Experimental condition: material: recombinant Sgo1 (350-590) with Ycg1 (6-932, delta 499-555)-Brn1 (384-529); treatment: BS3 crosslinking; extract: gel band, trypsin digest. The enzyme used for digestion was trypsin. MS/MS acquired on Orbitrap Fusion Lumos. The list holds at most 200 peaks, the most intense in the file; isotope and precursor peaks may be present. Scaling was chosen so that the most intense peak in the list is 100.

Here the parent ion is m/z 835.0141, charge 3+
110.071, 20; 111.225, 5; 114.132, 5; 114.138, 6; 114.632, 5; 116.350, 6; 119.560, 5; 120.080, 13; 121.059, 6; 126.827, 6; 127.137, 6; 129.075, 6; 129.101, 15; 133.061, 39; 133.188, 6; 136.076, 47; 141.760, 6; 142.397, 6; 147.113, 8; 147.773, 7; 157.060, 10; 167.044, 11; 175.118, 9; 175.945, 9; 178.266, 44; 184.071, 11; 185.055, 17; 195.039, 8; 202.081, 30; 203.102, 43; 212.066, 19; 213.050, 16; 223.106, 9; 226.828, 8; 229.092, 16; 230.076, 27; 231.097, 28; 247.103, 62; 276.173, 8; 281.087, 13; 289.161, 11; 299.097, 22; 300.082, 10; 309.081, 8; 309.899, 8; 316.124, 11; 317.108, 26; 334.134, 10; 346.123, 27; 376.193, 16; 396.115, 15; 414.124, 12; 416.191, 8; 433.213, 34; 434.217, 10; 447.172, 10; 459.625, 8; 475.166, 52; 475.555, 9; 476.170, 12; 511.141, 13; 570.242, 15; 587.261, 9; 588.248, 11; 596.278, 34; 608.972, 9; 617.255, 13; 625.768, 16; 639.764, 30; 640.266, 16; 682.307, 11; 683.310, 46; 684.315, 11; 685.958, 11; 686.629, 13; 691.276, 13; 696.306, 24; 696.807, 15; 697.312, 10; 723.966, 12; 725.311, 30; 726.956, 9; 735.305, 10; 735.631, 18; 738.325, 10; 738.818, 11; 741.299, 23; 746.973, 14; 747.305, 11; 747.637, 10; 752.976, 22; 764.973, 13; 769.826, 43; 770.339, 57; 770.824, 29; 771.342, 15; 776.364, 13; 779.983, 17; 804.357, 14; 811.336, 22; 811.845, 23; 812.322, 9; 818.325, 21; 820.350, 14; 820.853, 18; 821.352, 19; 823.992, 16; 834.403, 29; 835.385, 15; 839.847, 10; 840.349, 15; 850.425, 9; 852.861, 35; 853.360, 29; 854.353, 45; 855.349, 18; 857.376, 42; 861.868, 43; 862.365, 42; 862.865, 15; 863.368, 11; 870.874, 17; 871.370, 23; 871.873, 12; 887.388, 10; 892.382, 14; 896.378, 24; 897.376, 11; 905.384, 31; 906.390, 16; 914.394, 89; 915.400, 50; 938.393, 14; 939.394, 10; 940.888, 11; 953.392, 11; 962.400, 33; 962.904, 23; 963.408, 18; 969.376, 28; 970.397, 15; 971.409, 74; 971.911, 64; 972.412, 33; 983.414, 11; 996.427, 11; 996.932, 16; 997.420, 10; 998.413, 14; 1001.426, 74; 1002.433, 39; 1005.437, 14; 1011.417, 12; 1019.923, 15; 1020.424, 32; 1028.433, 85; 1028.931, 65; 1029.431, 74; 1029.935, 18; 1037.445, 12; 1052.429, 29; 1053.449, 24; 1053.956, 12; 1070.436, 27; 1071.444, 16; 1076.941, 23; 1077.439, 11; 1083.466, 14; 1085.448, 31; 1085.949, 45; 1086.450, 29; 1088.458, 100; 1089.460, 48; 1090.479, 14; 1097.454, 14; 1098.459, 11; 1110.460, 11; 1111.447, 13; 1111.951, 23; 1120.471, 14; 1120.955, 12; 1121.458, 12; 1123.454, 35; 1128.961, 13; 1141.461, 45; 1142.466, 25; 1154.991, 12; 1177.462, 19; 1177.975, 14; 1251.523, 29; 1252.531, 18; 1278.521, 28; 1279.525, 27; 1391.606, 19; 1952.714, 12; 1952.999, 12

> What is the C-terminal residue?
Asparagine (N).

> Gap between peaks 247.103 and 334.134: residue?
Observed 87.031, residue mass 87.032, matched to serine (S).

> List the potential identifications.
TEDEIHEDTAHLM[Oxidation]TTSNNNSNN [near certain]

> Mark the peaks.
133.061 -> y1 +N, 247.103 -> y2 +N, 334.134 -> y3 +S, 231.097 -> b2 +TE, 346.123 -> b3 +D, 475.166 -> b4 +E, 588.248 -> b5 +I, 725.311 -> b6 +H, 854.353 -> b7 +E, 969.376 -> b8 +D, 1070.436 -> b9 +T, 1141.461 -> b10 +A, 1278.521 -> b11 +H, 639.764 -> b11++, 1391.606 -> b12 +L, 696.306 -> b12++, 769.826 -> b13++ +M[Oxidation], 820.350 -> b14++ +T, 870.874 -> b15++ +T, 914.394 -> b16++ +S, 971.409 -> b17++ +N, 1028.433 -> b18++ +N, 1085.448 -> b19++ +N, 1128.961 -> b20++ +S, 229.092 -> y2-H2O, 230.076 -> y2-NH3, 316.124 -> y3-H2O, 317.108 -> y3-NH3, 570.242 -> b5-H2O, 1052.429 -> b9-H2O, 1123.454 -> b10-H2O, 811.336 -> b14-H2O++, 861.868 -> b15-H2O++, 905.384 -> b16-H2O++, 962.400 -> b17-H2O++, 1019.923 -> b18-NH3++, 1076.941 -> b19-NH3++, 1177.462 -> b21-NH3++, 203.102 -> a2, 447.172 -> a4, 697.312 -> a6, 184.071 -> int(SN-H2O), 202.081 -> int(SN), 110.071 -> Imm-H, 476.170 -> b4 isotope, 640.266 -> b11++ isotope, 696.807 -> b12++ isotope, 811.845 -> b14-H2O++ isotope, 820.853 -> b14++ isotope, 821.352 -> b14++ 2nd isotope, 855.349 -> b7 isotope, 862.365 -> b15-H2O++ isotope, 862.865 -> b15-H2O++ 2nd isotope, 863.368 -> b15-H2O++ 3rd isotope, 871.370 -> b15++ isotope, 871.873 -> b15++ 2nd isotope, 962.904 -> b17-H2O++ isotope, 963.408 -> b17-H2O++ 2nd isotope, 971.911 -> b17++ isotope, 972.412 -> b17++ 2nd isotope, 1020.424 -> b18-NH3++ isotope, 1028.931 -> b18++ isotope, 1029.431 -> b18++ 2nd isotope, 1029.935 -> b18++ 3rd isotope, 1071.444 -> b9 isotope, 1077.439 -> b19-NH3++ isotope, 1085.949 -> b19++ isotope, 1086.450 -> b19++ 2nd isotope, 1142.466 -> b10 isotope, 1279.525 -> b11 isotope

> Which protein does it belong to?
Shugoshin (SGO1, Q08490), residues 450 to 471.

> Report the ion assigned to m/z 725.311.
The signal at m/z 725.311 is annotated b6: the first 6 residues (TEDEIH), charge 1+.

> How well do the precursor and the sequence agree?
Since the calculated m/z is 835.0140, the error works out to +0.1 ppm.

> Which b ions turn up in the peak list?
b2, b3, b4, b5, b6, b7, b8, b9, b10, b11, b12, b13, b14, b15, b16, b17, b18, b19 and b20.